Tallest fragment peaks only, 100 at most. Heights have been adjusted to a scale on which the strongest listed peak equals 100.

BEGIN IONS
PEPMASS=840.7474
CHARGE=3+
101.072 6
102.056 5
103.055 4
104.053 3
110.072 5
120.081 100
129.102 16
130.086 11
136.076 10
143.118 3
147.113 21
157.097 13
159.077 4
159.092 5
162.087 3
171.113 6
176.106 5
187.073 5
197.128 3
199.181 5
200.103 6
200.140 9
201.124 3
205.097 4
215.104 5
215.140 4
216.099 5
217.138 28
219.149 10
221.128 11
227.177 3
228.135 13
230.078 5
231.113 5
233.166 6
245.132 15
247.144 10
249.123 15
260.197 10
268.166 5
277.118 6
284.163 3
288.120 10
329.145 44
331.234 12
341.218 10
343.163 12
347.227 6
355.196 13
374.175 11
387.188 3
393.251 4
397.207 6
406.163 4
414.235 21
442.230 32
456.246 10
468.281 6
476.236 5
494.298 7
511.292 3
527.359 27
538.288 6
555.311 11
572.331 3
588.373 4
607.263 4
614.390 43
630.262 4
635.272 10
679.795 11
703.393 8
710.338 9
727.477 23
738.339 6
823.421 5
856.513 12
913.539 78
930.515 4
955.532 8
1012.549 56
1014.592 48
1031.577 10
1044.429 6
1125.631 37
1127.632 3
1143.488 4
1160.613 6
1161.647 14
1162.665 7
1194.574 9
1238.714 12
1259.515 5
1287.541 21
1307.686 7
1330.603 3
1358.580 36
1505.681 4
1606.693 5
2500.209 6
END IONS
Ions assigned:
- 147.113: y1+
- 260.197: y2+
- 331.234: y3+
- 527.359: y5+
- 614.390: y6+
- 727.477: y7+
- 856.513: y8+
- 913.539: y9+
- 1014.592: y10+
- 1161.647: y11+
- 157.097: b2+
- 228.135: b3+
- 738.339: b7+
- 1143.488: b10+
- 1287.541: b12+
- 1358.580: b13+
- 679.795: b13++
- 1606.693: b15+
- 130.086: y1-NH3+
- 572.331: y11-H2O++
- 635.272: b12-H2O++
- 129.102: a2+
- 200.140: a3+
- 710.338: a7+
- 143.118: int. VA-CO
- 159.077: int. TG
- 171.113: int. VA
- 187.073: int. GE
- 197.128: int. PV
- 200.103: int. AQ
- 201.124: int. IS
- 216.099: int. SGA
- 221.128: int. FT-CO
- 231.113: int. FT-H2O
- 249.123: int. FT
- 268.166: int. PVA
- 277.118: int. FE
- 284.163: int. SPV
- 288.120: int. TGE
- 355.196: int. SPVA
- 387.188: int. GEIS
- 406.163: int. FEE
- 101.072: Q immonium
- 102.056: E immonium
- 104.053: M immonium
- 110.072: H immonium
- 120.081: F immonium
Rank 1: VGAQNMHFEESGAFTGEISPVALK picked at isotope +1
Posterior probability: 0.90
Mods: none | Calculated mass: 2518.2162 Da | Matched intensity: 57% | Observed mass: 2519.220 Da (M+1 peak)

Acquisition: Source species: Bacillus subtilis subsp. subtilis str. 168. The sample: strain: 168. The proteins had been digested by trypsin. Acquired on Q Exactive.